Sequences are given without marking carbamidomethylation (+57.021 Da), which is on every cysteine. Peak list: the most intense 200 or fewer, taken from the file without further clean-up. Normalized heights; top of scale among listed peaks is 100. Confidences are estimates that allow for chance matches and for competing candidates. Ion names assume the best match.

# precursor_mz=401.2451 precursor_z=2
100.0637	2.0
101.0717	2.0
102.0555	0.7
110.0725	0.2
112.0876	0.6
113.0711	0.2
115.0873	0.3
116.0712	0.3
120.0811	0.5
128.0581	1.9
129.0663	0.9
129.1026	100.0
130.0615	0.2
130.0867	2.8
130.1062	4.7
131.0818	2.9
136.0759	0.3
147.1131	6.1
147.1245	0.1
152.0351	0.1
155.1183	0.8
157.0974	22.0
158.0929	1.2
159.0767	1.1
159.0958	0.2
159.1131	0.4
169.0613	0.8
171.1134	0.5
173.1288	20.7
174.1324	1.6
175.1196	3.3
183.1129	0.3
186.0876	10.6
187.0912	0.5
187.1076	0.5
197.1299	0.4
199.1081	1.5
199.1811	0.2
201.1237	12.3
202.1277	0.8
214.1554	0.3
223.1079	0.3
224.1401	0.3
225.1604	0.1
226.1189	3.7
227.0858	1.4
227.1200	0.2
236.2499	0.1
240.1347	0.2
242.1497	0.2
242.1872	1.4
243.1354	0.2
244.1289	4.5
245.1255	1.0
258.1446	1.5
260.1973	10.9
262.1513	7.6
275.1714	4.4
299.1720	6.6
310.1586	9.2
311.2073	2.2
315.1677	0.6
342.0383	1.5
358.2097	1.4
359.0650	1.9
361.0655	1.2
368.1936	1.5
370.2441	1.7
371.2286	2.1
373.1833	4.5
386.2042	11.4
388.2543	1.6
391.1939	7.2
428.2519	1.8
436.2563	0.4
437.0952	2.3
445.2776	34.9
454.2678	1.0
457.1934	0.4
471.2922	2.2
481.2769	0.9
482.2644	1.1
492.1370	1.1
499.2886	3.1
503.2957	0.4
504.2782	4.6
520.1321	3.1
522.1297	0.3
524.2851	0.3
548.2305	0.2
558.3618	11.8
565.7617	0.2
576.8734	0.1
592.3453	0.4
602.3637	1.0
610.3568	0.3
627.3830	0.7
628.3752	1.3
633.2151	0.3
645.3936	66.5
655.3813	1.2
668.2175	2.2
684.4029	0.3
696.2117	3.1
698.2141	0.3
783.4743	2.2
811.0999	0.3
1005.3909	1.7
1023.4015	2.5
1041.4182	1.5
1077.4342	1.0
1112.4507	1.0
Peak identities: y1 = 147.1131; y2 = 260.1973; y3 = 388.2543; y4 = 445.2776; y5 = 558.3618; y6 = 645.3936; b2 = 157.0974; b3 = 244.1289; b7 = 655.3813; y1-NH3 = 130.0867; y2-H2O = 242.1872; y3-H2O = 370.2441; y3-NH3 = 371.2286; y4-NH3 = 428.2519; y6-H2O = 627.3830; b3-H2O = 226.1189; b6-H2O = 524.2851; a2 = 129.1026; int(GQ-CO) = 158.0929; int(VS-CO) = 159.1131; int(LG) = 171.1134; int(SL-CO) = 173.1288; int(SL-H2O) = 183.1129; int(GQ) = 186.0876; int(VS) = 187.1076; int(SL) = 201.1237; int(QI-CO) = 214.1554; int(SLG-H2O) = 240.1347; int(QI) = 242.1497; int(SLG) = 258.1446; int(LGQ) = 299.1720; int(SLGQ) = 386.2042; imm Q = 101.0717; a2 M+1 = 130.1062; int(GQ-CO) M+1 = 159.0958; int(SL-CO) M+1 = 174.1324; int(GQ) M+1 = 187.0912; int(SL) M+1 = 202.1277; b3-H2O M+1 = 227.1200
Rank 1: GVSLGQIK
ID confidence: 0.99
Modifications: none
Formula: C35H64N10O11
Calculated mass: 800.4756 Da
Error: +0.1 ppm
Intensity explained: 77%
From protein: Kinesin-like protein (Tb10.61.1750, Q388B7)
Taxon: Trypanosoma brucei
Neutral mass: 800.476 Da
Order not fixed by the main ion series: G1-V2

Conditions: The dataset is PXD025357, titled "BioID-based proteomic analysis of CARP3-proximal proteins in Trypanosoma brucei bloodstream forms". The sample is from Trypanosoma brucei. Sample details: material: cells; time: bloodstream form. Proteins were digested with trypsin. Instrument | Q Exactive. Fragment m/z values are singly charged equivalents where a charge could be assigned, and as recorded otherwise.